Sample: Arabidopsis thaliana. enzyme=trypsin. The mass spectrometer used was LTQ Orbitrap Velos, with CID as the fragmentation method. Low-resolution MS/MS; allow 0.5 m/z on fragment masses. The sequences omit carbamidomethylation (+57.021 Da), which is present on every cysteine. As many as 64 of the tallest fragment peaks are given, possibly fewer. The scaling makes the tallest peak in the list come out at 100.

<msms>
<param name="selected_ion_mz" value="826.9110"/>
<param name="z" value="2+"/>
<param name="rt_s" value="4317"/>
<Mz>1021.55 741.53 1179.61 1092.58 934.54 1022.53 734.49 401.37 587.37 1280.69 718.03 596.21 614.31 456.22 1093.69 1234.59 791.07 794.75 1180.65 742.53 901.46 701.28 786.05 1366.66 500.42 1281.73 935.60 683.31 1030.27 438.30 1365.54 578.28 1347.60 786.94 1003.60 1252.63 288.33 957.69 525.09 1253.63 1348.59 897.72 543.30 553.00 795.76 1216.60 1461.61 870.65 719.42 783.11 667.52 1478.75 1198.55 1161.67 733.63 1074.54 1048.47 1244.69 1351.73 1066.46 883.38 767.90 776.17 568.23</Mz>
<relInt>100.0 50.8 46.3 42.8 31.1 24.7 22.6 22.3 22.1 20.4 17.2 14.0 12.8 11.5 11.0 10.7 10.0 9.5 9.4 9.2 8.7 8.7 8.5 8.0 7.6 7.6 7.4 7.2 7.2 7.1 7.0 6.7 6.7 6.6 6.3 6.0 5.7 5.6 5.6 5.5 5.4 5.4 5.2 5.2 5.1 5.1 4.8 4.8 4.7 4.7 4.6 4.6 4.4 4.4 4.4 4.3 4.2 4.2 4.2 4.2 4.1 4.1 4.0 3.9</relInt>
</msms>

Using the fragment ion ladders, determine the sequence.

The precursor has m/z 826.9110 and charge 2+, which gives a neutral mass of 1651.807 Da.

y ladder as read from the C-terminus, with water plus a proton (19.018) as the base:
y2 288.33: +269.31 = a mass that would fit L/I + R
y3 401.37: +113.04 = L/I
y4 500.42: +99.05 = V
y5 587.37: +86.95 = S
y6 734.49: +147.12 = a mass that would fit F, or M(+15.99)
y8 934.54: +200.05 = a mass that would fit A + E, or L/I + S, or T + V
y9 1021.55: +87.01 = S
y10 1092.58: +71.03 = A
y11 1179.61: +87.03 = S
y12 1280.69: +101.08 = T
y13 1351.73: +71.04 = A
Interval from the last y ion to the full peptide (MH+): 301.08 = a mass that would fit D + W

The b ladder begins at 1.007 (a proton) and is read from the N-terminus:
b(n) 719.42: +718.41 = a gap, left open
b(n) 1066.46: +347.04 = a gap, left open
b(n) 1252.63: +186.17 = a mass that would fit W, or A + D, or E + G, or S + V
b(n) 1365.54: +112.91 = L/I
b(n) 1478.75: +113.21 = L/I
What is left from the last b ion to MH+ less water: 156.05 = R

The steps fix [gap 301.08]ATSAS[gap 200.05][gap 147.12]SVLLR, where a mass stands for residues that they leave open. L is written for L/I.

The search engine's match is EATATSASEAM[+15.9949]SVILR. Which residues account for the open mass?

- EAT: calculated 301.127, observed 301.08
- EA: calculated 200.080, observed 200.05
- M[+15.9949]: calculated 147.035, observed 147.12
Total: 1651.809 Da calculated, 1651.807 Da from the precursor.

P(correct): 0.99
Fragment assignments: 288.33 y2, 401.37 y3, 456.22 b5-H2O, 500.42 y4, 543.30 b6-H2O, 587.37 y5, 614.31 b7-H2O, 701.28 b8-H2O, 718.03 y14-H2O^2+, 719.42 b8, 734.49 y6, 901.46 b10-H2O, 934.54 y8, 935.60 y8 iso1, 1003.60 y9-H2O, 1021.55 y9, 1022.53 y9 iso1, 1048.47 b11-H2O, 1066.46 b11, 1074.54 y10-H2O, 1092.58 y10, 1093.69 y10 iso1, 1161.67 y11-H2O, 1179.61 y11, 1180.65 y11 iso1, 1234.59 b13-H2O, 1252.63 b13, 1253.63 b13 iso1, 1280.69 y12, 1281.73 y12 iso1, 1347.60 b14-H2O, 1348.59 b14-H2O iso1, 1351.73 y13, 1365.54 b14, 1478.75 b15